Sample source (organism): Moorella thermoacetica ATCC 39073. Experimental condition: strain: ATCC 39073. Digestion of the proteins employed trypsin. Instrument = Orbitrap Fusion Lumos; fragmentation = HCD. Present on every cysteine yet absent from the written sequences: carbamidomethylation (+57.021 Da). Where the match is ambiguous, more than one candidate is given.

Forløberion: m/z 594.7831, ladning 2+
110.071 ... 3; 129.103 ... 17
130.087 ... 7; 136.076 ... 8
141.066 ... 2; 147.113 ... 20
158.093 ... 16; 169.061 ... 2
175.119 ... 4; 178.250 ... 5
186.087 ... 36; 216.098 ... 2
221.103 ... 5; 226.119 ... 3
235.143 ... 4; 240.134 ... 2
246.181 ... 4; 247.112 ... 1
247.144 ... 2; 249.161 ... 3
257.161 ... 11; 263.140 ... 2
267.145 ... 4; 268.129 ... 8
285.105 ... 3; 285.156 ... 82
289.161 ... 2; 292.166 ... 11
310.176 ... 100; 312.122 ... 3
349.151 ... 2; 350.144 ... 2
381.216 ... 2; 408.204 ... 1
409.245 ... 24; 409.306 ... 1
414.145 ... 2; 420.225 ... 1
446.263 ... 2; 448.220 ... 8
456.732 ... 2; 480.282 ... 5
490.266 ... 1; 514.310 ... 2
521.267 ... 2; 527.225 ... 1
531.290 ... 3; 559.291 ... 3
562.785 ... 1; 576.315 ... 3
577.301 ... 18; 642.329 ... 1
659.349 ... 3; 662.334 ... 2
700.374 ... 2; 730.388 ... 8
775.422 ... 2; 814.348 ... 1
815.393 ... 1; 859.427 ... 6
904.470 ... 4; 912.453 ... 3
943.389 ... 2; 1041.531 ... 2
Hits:
- M[Oxidation]HEITDAEVK (90%)
PTMs: oxidation on M1
Calculated monoisotopic mass: 1187.5492 Da
Precursor error: +2.0 ppm
Share of listed intensity explained: 16%
Bonds covered: 8 of 9
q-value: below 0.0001
Assigned peaks:
110.071 → imm. H
129.103 → y1-H2O
130.087 → y1-NH3
147.113 → y1
221.103 → b2-CH4SO
246.181 → y2
285.105 → b2
414.145 → b3
446.263 → y4
521.267 → y9^2+
527.225 → b4
562.785 → prec-CH4SO^2+
662.334 → y6
775.422 → y7
814.348 → b7
904.470 → y8
943.389 → b8
1041.531 → y9